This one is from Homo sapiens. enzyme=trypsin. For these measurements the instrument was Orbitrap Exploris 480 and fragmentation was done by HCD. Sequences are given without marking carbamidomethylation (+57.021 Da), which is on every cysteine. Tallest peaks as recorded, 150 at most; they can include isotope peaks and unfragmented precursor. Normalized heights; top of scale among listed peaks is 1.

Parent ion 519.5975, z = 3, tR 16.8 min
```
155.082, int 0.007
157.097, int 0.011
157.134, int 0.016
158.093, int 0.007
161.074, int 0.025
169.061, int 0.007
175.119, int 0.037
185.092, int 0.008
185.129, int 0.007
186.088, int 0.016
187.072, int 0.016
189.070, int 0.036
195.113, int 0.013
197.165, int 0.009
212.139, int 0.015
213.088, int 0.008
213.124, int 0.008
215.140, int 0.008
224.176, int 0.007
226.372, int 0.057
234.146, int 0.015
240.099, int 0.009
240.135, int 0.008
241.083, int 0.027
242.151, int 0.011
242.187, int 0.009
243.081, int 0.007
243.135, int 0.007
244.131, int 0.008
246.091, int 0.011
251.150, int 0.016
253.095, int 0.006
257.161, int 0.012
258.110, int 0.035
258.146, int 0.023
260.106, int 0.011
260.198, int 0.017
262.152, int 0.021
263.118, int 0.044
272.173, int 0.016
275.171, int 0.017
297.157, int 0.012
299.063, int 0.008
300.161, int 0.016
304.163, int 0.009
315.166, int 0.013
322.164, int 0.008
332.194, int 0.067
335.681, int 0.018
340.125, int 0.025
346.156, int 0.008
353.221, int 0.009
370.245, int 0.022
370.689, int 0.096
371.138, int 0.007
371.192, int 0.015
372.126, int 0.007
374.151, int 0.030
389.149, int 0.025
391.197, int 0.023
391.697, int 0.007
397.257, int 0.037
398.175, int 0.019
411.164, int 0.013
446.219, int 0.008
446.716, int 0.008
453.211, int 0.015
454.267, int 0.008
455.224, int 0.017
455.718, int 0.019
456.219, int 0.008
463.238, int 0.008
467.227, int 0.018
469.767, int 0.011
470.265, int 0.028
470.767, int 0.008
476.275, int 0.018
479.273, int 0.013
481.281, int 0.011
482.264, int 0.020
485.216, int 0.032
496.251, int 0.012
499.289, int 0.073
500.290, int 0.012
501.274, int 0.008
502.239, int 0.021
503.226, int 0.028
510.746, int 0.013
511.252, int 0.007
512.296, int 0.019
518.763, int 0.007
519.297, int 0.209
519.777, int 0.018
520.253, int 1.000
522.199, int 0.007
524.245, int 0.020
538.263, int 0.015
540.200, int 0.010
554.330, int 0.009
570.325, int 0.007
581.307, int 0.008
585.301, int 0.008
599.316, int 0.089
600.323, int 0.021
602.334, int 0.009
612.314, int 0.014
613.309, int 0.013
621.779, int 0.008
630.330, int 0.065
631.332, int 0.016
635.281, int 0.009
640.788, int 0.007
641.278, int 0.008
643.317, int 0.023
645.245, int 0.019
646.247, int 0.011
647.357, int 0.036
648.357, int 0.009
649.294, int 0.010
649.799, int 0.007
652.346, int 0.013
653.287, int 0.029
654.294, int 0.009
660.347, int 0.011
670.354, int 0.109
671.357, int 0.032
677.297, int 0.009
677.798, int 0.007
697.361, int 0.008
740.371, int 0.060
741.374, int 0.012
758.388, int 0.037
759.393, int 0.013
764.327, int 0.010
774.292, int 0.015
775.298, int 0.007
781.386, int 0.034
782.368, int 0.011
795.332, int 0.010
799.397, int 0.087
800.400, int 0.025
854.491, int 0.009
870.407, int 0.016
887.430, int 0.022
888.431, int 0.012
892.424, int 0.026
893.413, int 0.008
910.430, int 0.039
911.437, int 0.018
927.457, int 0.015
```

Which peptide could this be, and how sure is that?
{"KIQEMQEASDHLK": 0.99}

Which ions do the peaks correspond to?
224.18: b2-H2O+
240.10: internal QE-H2O
242.15: internal IQ
242.19: b2+
251.15: internal HL
253.10: internal DH
258.11: internal QE
260.11: internal MQ
260.20: y2+
300.16: y5++
335.68: y6++
340.13: internal SDH
353.22: b3-NH3+
370.25: b3+
370.69: b6-H2O++
371.14: internal QEM-H2O
371.19: internal IQE
389.15: internal QEM
391.20: y7-H2O++
391.70: y7-H2O++ 13C
397.26: y3+
411.16: internal ASDH
453.21: internal SDHL
455.22: y8-H2O++
455.72: y8-NH3++
456.22: y8-NH3++ 13C
481.28: b4-H2O+
482.26: b4-NH3+
499.29: b4+
500.29: b4+ 13C
581.31: y5-H2O+
599.32: y5+
600.32: y5+ 13C
602.33: a5+
612.31: b5-H2O+
613.31: b5-NH3+
630.33: b5+
631.33: b5+ 13C
640.79: b11-NH3++
649.29: b11++
649.80: b11++ 13C
652.35: y6-H2O+
670.35: y6+
671.36: y6+ 13C
740.37: b6-H2O+
741.37: b6-H2O+ 13C
758.39: b6+
759.39: b6+ 13C
781.39: y7-H2O+
782.37: y7-NH3+
799.40: y7+
800.40: y7+ 13C
870.41: b7-NH3+
887.43: b7+
888.43: b7+ 13C
910.43: y8-NH3+
911.44: y8-NH3+ 13C
927.46: y8+

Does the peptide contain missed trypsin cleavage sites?
Yes, 1: after K1.

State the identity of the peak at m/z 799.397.
m/z 799.397 = y7+; the last 7 residues (EASDHLK), charge 1+.

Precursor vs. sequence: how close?
The theoretical m/z is 519.5961, which gives an error of +2.7 ppm.